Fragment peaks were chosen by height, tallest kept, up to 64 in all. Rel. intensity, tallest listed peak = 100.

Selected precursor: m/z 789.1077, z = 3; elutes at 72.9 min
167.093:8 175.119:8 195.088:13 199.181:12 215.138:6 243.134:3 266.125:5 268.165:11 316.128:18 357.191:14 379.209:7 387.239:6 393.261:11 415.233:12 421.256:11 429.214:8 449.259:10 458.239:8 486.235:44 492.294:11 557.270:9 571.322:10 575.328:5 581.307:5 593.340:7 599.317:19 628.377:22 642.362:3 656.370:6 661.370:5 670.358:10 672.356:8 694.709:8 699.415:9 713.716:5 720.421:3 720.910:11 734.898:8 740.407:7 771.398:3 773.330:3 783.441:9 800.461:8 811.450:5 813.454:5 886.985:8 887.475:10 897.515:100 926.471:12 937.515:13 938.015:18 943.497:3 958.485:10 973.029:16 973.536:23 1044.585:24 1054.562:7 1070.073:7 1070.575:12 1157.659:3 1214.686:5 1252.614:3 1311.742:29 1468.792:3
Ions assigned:
175.12 → y1
628.38 → y6
699.42 → y7
800.46 → y8
897.52 → y9
449.26 → y9++
1044.59 → y10
1157.66 → y11
1214.69 → y12
1311.74 → y13
656.37 → y13++
720.42 → y14++
813.45 → y16++
886.99 → y17++
937.52 → y18++
973.03 → y19++
694.71 → y20+++
1070.07 → y21++
713.72 → y21+++
421.26 → b4
492.29 → b5
593.34 → b6
740.41 → b7
811.45 → b8
926.47 → b9
1054.56 → b10
661.37 → b13++
1468.79 → b14
734.90 → b14++
575.33 → b6-H2O
199.18 → a2
393.26 → a4
167.09 → internal GH-CO
195.09 → internal GH
266.13 → internal GHA
268.17 → internal PGL
379.21 → internal LGHA
415.23 → internal PGLF
938.02 → y18++ iso1
973.54 → y19++ iso1
1070.58 → y21++ iso1
Possible peptides:
1. ILGHATFADKPGLFPTAPIGSVR 0.99
Formula: C110H173N29O29 | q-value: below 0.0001 | Taxon: Paracoccus denitrificans | Neutral mass: 2364.301 Da

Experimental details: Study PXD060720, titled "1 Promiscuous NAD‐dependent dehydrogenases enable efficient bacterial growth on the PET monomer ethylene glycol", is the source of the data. The sample derives from Paracoccus denitrificans SD1. Experimental condition: material: cells. Enzymatic digestion was performed using trypsin. Instrument: Orbitrap Exploris 480; fragmentation: HCD.